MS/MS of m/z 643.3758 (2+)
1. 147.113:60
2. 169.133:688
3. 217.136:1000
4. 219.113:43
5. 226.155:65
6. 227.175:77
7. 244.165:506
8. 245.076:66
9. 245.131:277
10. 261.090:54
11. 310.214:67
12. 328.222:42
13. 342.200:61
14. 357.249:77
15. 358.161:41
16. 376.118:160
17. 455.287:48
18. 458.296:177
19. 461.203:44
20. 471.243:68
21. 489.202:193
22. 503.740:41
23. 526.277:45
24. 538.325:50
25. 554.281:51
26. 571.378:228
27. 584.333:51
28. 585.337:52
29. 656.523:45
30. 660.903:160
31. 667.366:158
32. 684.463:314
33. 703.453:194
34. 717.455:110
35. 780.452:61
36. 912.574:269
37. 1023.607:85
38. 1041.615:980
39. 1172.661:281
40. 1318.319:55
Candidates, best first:
1) IMEDIILTLPK | 99%
Theoretical neutral mass: 1284.7363 Da; Intensity explained: 74%; Bond coverage: 10 of 10; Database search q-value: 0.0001; Protein: Probable ATP-dependent RNA helicase DDX6 (DDX6, P26196); Protein positions: 259-269; Cleavage: one end was not made by the enzyme; Residues whose order the peaks leave open: none
Peak identities: y1 = 147.113, y2 = 244.165, y3 = 357.249, y4 = 458.296, y5 = 571.378, y6 = 684.463, y8 = 912.574, y9 = 1041.615, y10 = 1172.661, b2 = 245.131, b4 = 489.202, y2-H2O = 226.155, y9-H2O = 1023.607, a2 = 217.136, a4 = 461.203, internal II = 227.175, internal ED = 245.076, internal ME = 261.090, internal ILT-H2O = 310.214, internal ILT = 328.222, internal DII = 342.200, internal EDI = 358.161, internal MED = 376.118, internal DIIL = 455.287, internal EDII = 471.243

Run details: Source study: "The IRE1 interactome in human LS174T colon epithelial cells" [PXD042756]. Biological source: Homo sapiens. Conditions of this sample: strain: LS174T; material: colon epithelial cell line. The peptides result from digestion with trypsin. The instrument used was Q Exactive. The software merged each recognised isotope cluster into one peak at charge 1.